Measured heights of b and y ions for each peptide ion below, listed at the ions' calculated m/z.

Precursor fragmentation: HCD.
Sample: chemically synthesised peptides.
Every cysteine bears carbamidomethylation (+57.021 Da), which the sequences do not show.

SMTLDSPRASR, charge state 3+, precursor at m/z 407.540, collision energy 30
  "175.119","3" "y1"
  "219.080","5" "b2"
  "262.151","1" "y2"
  "293.675","3" "y5++"
  "320.127","1" "b3"
  "333.188","1" "y3"
  "337.191","38" "y6++"
  "394.704","13" "y7++"
  "451.246","19" "y8++"
  "501.770","100" "y9++"
  "567.290","5" "y10++"
  "586.342","1" "y5"
  "673.374","1" "y6"
  "788.401","1" "y7"

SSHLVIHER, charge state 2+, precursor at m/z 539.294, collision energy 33
  "175.119","33" "y1"
  "304.162","5" "y2"
  "312.130","58" "b3"
  "383.732","3" "y6++"
  "425.214","39" "b4"
  "441.220","20" "y3"
  "452.262","73" "y7++"
  "495.778","15" "y8++"
  "524.283","20" "b5"
  "554.305","57" "y4"
  "637.367","5" "b6"
  "653.373","100" "y5"
  "766.457","77" "y6"

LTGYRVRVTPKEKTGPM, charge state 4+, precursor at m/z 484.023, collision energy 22
  "150.058","22" "y1"
  "215.139","17" "b2"
  "247.111","17" "y2"
  "331.663","7" "y6++"
  "349.542","5" "b9+++"
  "424.591","53" "b11+++"
  "444.236","10" "y8++"
  "467.605","23" "b12+++"
  "510.303","14" "b13+++"
  "523.809","25" "b9++"
  "533.275","14" "y5"
  "543.986","6" "b14+++"
  "562.993","37" "b15+++"
  "573.651","60" "y15+++"
  "595.344","30" "b16+++"
  "607.333","100" "y16+++"
  "636.383","42" "b11++"
  "662.318","45" "y6"

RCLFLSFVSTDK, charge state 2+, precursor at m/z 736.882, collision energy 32
  "147.113","76" "y1"
  "262.140","75" "y2"
  "317.139","3" "b2"
  "363.187","54" "y3"
  "389.207","6" "b6++"
  "430.223","7" "b3"
  "448.740","2" "y8++"
  "450.219","100" "y4"
  "462.742","5" "b7++"
  "512.276","6" "b8++"
  "549.288","27" "y5"
  "555.792","6" "b9++"
  "577.292","15" "b4"
  "690.376","33" "b5"
  "696.356","10" "y6"
  "777.408","52" "b6"
  "783.388","19" "y7"
  "896.472","31" "y8"
  "924.476","87" "b7"
  "1023.544","67" "b8"
  "1043.541","6" "y9"
  "1110.576","31" "b9"
  "1156.625","3" "y10"
  "1211.624","16" "b10"
  "1316.656","5" "y11"
  "1326.651","55" "b11"